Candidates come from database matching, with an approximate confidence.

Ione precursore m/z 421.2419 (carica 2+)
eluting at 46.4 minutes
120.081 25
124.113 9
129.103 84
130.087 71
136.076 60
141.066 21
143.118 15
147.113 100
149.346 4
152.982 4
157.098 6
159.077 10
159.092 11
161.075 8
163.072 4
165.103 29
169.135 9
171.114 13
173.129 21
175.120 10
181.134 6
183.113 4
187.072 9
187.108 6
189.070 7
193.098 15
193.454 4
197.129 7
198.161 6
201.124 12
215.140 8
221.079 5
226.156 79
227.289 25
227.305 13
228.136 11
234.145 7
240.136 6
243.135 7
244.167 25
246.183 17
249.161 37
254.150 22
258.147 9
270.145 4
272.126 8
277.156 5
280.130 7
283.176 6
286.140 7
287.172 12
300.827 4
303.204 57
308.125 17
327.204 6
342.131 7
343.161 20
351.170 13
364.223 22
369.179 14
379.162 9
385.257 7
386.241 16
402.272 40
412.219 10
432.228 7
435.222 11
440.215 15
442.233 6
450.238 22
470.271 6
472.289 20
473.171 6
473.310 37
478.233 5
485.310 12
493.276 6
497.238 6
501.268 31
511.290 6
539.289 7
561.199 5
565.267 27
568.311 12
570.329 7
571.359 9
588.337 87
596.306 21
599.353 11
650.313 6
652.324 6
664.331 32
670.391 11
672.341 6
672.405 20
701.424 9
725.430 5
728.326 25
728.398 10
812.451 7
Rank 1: GT(-h2o)LDAVGVK
Estimated confidence: 85%
Mods: dehydration on T2 | Calculated monoisotopic mass: 840.4705 Da | Explained intensity: 46% | Neutral mass: 840.469 Da
Assignments: 147.11 (y1) | 588.34 (y6) | 129.10 (y1-H2O) | 226.16 (a3) | 130.09 (y1-NH3) | 303.20 (y3) | 402.27 (y4) | 473.31 (y5) | 254.15 (b3) | 141.07 (b2) | 596.31 (b7) | 343.16 (internal DAVG) | 246.18 (y2) | 440.22 (b5) | 369.18 (b4) | 351.17 (b4-H2O) | 568.31 (a7) | 228.14 (internal AVG) | 412.22 (a5) | 701.42 (y7) | 539.29 (b6) | 286.14 (internal DAV) | 570.33 (y6-H2O) | 511.29 (a6) | 327.20 (internal AVGV)

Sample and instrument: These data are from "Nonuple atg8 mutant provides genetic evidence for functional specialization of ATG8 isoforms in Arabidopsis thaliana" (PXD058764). The sample was prepared from Arabidopsis thaliana. Recorded for this sample: strain: Col-0; material: seedlings, 7-day-old; extract: streptavidin pull-down of biotinylated proteins, on-bead trypsin digest. Digestion protease: trypsin. Mass spectrometer: Orbitrap Exploris 480. Fragmentation method: HCD.